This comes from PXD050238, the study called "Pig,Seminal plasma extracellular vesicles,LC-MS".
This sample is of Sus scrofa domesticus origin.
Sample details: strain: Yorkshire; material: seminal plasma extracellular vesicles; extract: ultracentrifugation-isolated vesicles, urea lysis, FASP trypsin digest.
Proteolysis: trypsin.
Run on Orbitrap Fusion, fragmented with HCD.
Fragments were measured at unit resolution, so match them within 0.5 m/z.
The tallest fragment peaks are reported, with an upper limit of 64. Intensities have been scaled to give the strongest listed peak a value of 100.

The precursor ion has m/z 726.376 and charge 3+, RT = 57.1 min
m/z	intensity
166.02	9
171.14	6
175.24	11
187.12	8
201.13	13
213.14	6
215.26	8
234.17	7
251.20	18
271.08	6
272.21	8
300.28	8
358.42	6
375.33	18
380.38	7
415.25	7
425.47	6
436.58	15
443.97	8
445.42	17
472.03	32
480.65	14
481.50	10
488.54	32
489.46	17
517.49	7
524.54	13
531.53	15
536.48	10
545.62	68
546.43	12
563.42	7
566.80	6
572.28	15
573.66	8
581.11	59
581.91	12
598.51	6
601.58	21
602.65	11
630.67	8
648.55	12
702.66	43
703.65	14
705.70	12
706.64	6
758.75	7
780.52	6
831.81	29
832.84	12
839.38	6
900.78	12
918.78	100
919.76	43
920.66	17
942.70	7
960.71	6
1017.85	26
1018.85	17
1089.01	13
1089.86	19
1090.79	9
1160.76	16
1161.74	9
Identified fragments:
175.24 y1
375.33 y3
488.54 y4
601.58 y5
702.66 y6
831.81 y7
918.78 y8
1017.85 y9
1089.01 y10
251.20 b2
380.38 b3
517.49 b4
648.55 b5
705.70 b6
445.42 b8++
960.71 b9
1089.86 b10
1160.76 b11
581.11 b11++
630.67 b12++
358.42 y3-NH3
900.78 y8-H2O
942.70 b9-H2O
602.65 y5 13C
703.65 y6 13C
706.64 b6 13C
832.84 y7 13C
919.76 y8 13C
1018.85 y9 13C
1090.79 b10 13C
1161.74 b11 13C
Hits:
1. IHEHMGPSAEAVSETLLSLR | very strong, 99%
Modifications: none; Intensity explained: 61%